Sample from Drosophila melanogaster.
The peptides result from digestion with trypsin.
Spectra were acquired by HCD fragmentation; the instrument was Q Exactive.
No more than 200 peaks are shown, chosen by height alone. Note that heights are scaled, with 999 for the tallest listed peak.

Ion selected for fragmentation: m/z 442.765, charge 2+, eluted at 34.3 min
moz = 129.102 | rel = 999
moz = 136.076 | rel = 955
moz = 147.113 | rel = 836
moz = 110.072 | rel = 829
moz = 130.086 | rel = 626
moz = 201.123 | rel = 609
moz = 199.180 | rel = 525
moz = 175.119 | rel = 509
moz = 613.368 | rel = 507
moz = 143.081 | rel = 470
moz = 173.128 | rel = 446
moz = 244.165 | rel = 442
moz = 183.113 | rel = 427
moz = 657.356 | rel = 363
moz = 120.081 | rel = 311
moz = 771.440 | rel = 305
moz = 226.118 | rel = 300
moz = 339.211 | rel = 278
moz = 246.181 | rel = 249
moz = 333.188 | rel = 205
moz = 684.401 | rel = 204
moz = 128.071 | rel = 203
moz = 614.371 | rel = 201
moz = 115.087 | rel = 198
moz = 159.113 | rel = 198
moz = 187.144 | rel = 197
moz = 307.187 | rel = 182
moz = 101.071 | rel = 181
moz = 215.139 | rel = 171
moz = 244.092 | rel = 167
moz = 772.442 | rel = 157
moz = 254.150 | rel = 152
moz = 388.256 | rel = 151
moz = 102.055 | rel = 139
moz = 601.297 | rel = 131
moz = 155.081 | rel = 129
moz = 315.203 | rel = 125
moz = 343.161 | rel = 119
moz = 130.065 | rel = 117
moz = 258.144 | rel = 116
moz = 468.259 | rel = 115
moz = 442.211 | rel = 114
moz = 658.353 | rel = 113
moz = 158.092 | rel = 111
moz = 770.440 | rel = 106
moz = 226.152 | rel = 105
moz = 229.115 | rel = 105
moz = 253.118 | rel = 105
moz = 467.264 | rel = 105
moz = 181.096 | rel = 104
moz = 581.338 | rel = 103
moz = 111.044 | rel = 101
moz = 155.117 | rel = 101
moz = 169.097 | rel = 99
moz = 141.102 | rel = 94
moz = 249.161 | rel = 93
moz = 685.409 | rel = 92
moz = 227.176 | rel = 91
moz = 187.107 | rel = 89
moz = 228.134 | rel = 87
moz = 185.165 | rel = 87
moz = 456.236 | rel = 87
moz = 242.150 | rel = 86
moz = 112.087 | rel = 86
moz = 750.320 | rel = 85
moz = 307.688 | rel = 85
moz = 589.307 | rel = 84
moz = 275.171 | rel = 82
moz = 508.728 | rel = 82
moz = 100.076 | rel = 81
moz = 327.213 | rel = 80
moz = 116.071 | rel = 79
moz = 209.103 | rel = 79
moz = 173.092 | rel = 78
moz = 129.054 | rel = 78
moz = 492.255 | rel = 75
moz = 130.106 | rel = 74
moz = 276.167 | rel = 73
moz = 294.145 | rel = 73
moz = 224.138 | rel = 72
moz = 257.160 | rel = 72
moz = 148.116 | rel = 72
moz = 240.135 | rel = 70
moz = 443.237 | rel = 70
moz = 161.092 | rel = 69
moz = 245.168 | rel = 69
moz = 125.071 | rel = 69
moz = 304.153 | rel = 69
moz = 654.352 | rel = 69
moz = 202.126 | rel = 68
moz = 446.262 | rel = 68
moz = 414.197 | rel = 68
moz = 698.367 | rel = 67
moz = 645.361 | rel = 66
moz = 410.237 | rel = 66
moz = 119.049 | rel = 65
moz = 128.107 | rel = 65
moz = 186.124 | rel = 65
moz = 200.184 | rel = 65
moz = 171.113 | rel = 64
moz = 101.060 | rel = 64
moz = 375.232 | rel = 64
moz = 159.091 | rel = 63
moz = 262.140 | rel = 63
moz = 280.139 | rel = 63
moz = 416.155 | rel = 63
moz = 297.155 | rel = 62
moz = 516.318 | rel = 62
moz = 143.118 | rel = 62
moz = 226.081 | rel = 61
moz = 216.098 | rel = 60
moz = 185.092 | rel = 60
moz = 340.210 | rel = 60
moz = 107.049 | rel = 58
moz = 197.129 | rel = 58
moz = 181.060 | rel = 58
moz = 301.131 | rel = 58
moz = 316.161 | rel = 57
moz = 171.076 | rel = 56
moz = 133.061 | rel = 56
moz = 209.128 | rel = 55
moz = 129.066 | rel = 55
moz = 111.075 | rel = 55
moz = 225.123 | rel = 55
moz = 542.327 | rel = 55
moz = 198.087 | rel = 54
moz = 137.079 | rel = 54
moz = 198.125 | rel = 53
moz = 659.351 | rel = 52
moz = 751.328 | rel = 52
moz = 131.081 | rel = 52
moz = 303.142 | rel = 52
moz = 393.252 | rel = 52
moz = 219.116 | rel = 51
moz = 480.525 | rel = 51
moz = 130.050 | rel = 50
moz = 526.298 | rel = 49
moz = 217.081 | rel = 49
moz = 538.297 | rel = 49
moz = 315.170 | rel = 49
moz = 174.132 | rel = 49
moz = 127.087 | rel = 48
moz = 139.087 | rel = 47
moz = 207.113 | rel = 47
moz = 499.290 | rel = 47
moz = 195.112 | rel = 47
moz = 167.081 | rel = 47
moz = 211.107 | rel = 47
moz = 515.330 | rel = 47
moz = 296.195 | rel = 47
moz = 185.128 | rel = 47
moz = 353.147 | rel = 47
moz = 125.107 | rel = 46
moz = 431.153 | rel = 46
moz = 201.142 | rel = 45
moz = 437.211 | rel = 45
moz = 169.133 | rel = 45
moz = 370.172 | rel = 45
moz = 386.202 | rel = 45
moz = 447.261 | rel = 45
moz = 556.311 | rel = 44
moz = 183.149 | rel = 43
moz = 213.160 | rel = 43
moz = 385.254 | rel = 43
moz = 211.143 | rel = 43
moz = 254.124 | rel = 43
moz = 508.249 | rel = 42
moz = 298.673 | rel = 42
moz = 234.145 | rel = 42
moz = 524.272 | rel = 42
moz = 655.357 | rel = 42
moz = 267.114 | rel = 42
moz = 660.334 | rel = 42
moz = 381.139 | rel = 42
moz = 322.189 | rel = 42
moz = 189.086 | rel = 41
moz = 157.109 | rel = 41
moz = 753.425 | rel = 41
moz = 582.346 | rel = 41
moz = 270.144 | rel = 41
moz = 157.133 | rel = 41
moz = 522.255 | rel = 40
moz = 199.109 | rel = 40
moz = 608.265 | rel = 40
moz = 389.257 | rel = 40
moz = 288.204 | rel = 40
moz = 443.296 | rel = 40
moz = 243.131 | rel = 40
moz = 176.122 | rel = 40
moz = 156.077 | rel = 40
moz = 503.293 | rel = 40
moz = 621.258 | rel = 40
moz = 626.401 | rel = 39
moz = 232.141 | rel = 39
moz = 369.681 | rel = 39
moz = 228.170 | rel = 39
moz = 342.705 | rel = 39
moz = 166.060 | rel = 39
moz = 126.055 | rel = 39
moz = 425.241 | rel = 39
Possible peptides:
* LSAPQLQK (99%)
PTMs: none
Backbone bonds with an ion: 7 of 7
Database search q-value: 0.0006
Protein match: Ribosome quality control complex subunit NEMF homolog (Clbn, Q9VBX1)
Protein positions: 982-989
Species: Drosophila melanogaster
Marked peaks:
Q immonium	101.071
y1-H2O	129.102
y1-NH3	130.086
y1	147.113
y1 isotope	148.116
a2	173.128
a2 isotope	174.132
b2-H2O	183.113
b2	201.123
b2 isotope	202.126
a3	244.165
a3 isotope	245.168
b3-H2O	254.150
y2-H2O	257.160
y2-NH3	258.144
y2	275.171
int. APQ	297.155
y5-NH3 2+	298.673
y5 2+	307.187
y5 2+ isotope	307.688
y6 2+	342.705
y3	388.256
y3 isotope	389.257
int. APQL	410.237
int. PQLQ	467.264
y4-NH3	499.290
y4	516.318
y5	613.368
y5 isotope	614.371
y6	684.401
y6 isotope	685.409
y7-H2O	753.425
y7	771.440
y7 isotope	772.442